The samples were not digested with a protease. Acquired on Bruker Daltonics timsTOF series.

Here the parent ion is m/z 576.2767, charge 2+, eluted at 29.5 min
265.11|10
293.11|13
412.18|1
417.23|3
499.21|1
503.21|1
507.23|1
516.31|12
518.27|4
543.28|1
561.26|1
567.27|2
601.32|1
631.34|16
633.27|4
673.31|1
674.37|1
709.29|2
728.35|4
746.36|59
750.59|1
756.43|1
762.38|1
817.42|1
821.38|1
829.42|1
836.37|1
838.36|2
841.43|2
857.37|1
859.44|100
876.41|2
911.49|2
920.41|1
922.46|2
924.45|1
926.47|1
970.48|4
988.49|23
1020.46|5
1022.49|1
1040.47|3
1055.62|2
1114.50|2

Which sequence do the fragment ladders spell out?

The precursor at m/z 576.2767 with charge 2+ has a neutral mass of 1150.539 Da.

y ladder (C-terminus first), start = water + proton (19.018):
y 516.31: +497.29 = a gap, not read here
y 631.34: +115.03 = D
y 746.36: +115.02 = D
y 859.44: +113.08 = L/I
y 988.49: +129.05 = E
The last y ion falls 163.06 short of MH+, which corresponds to Y

b ions read from the N-terminal end; the starting point is a proton (1.007):
b2 293.11: +292.10 = maybe E + Y; order not shown
b 1020.46: +727.35 = a gap, not read here
Difference between MH+ less water and the last b ion: 113.08 = L/I

From b 1020.46, y 516.31 and the neutral mass: 384.22 = a gap, not read here

Reading, N- to C-terminus: YELDD<gap 384.22>L (unresolved stretches are given as masses). L stands for leucine or isoleucine, which have the same mass.

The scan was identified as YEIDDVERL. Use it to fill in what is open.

384.22 = VER (calculated 384.212)
Calculated mass 1150.551 Da; observed 1150.539 Da.

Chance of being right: 0.99
Fragment matches: a2 at 265.11; b2 at 293.11; b4-H2O at 503.21; y4 at 516.31; p-H2O 2+ at 567.27; y5 at 631.34; y6-H2O at 728.35; y6 at 746.36; y7-H2O at 841.43; y7 at 859.44; y8-H2O at 970.48; y8 at 988.49; b8 at 1020.46